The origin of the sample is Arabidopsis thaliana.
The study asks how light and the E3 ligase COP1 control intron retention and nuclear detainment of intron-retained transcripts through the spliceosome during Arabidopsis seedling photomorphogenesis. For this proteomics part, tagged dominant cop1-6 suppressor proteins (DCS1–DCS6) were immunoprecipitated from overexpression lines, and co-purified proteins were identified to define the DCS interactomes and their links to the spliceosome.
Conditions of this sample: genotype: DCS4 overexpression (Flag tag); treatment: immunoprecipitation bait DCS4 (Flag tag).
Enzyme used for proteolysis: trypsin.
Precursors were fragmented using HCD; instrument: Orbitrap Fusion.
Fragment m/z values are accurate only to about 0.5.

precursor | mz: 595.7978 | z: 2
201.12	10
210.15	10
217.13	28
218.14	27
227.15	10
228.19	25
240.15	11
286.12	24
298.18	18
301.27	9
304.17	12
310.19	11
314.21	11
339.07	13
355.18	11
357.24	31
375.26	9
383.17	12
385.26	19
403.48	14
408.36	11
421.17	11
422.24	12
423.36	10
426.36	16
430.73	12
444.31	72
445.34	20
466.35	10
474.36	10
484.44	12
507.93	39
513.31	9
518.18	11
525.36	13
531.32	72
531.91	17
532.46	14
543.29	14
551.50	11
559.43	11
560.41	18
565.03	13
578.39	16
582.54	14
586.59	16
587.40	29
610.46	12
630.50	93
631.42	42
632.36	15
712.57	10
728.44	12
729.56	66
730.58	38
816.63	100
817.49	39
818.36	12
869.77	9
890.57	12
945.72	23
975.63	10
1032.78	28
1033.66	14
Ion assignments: b3-H2O = 228.19, b4-H2O = 357.24, b4 = 375.26, y4-H2O = 426.36, y4 = 444.31, y4 isotope = 445.34, y5 = 531.32, b6-H2O = 543.29, y11^2 = 560.41, y6 = 630.50, y6 isotope = 631.42, y7-NH3 = 712.57, y7 = 729.56, y7 isotope = 730.58, y8 = 816.63, y8 isotope = 817.49, y9 = 945.72, y10 = 1032.78, y10 isotope = 1033.66
Likeliest peptide: ASSESVVSPEAK, very strong, 99%
Mods: none
Precursor mass error: -1.3 ppm
Cleavage: one end was not made by the enzyme
Order not shown by the fragments: P9-K12